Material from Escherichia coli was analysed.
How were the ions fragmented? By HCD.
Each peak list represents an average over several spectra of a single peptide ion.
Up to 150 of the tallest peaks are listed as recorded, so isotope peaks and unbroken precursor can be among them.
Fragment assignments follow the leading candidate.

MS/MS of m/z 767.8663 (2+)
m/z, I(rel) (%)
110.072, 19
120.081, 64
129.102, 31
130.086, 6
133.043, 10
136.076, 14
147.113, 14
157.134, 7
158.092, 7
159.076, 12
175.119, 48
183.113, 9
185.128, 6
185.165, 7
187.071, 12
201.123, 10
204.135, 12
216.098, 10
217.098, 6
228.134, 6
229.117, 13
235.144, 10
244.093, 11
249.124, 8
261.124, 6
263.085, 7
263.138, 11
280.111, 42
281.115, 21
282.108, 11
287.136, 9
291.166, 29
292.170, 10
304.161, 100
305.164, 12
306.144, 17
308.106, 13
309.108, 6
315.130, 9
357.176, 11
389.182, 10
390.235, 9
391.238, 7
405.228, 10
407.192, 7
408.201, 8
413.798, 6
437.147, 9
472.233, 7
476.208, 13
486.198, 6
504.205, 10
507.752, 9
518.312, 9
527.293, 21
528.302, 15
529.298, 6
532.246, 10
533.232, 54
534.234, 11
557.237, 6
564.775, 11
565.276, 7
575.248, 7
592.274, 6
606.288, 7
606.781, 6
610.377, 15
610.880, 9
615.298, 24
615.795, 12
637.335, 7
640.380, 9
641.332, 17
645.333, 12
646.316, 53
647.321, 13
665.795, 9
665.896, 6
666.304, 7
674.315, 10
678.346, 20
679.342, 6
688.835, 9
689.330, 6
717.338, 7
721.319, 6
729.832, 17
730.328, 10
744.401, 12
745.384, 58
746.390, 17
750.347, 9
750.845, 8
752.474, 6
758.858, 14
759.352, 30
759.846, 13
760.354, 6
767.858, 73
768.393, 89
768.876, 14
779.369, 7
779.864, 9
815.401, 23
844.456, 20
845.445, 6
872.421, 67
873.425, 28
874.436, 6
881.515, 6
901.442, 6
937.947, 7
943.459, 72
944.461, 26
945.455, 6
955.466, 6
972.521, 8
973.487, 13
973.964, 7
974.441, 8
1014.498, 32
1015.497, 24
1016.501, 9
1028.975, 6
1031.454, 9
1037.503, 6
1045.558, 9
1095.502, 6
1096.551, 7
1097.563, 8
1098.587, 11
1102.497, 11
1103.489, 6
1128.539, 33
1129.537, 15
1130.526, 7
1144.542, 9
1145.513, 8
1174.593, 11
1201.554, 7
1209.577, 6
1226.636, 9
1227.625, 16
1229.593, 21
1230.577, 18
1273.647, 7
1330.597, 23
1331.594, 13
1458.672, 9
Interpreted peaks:
p^2	767.858
y8	943.459
y7	872.421
Imm-F	120.081
y1	175.119
y10	1128.539
y9	1014.498
p-NH3^2	759.352
y7 13C	873.425
y8 13C	944.461
y9 13C	1015.497
y6	815.401
y5	678.346
Imm-H	110.072
b3	306.144
y10 13C	1129.537
p-H2O^2	758.858
p-NH3^2 13C	759.846
b2	159.076
y10^2	564.775
b5-NH3	504.205
b4-H2O	389.182
Imm-C(cam)	133.043
y3	405.228
y12^2	688.835
y9^2	507.752
internal TNA	287.136
y9 13C2	1016.501
y4	518.312
y10^2 13C	565.276
y8^2	472.233
b6-NH3	575.248
y10 13C2	1130.526
y1-NH3	158.092
b4	407.192
y13^2	717.338
b12-H2O^2	606.288
y5 13C	679.342
p-NH3^2 13C2	760.354
b6	592.274
y12^2 13C	689.330
b11-NH3^2	557.237
y7 13C2	874.436
y8 13C2	945.455
b12-NH3^2	606.781
Leading candidate: TGFTNAAGHC[Carbamidomethyl]LVMR, secure, 99%
Cleavages seen: 12 of 13 | Order not fixed by the main ion series: V12-M13